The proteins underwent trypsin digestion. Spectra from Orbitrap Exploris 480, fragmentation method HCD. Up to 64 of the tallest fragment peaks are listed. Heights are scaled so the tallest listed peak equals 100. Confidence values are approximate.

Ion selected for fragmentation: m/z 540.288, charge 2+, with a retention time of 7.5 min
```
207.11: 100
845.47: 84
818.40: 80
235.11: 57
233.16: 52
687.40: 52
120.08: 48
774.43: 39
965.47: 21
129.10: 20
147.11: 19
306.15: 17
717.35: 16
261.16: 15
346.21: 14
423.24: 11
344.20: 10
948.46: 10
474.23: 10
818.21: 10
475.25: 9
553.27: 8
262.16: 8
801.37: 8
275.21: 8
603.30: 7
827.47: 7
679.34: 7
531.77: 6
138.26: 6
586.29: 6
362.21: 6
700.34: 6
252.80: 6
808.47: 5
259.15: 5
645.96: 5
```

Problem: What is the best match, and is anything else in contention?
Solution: SFASPESVKK, very high, 98%

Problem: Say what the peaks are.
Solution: F immonium = 120.08 | y1-H2O = 129.10 | y1 = 147.11 | a2 = 207.11 | b2 = 235.11 | y2 = 275.21 | b3 = 306.15 | y6 2+ = 344.20 | y8 2+ = 423.24 | p-NH3 2+ = 531.77 | y6 = 687.40 | y7 = 774.43 | y8-H2O = 827.47 | y8 = 845.47

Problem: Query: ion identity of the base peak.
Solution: At m/z 207.11 the ion is a2, which denotes the first 2 residues (SF), charge 1+, minus CO.

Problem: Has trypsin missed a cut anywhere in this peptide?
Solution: n = 1; after K9.

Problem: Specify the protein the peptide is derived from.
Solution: ATP phosphoribosyltransferase regulatory subunit (hisZ, A0A4V1GM46), residues 109 to 118.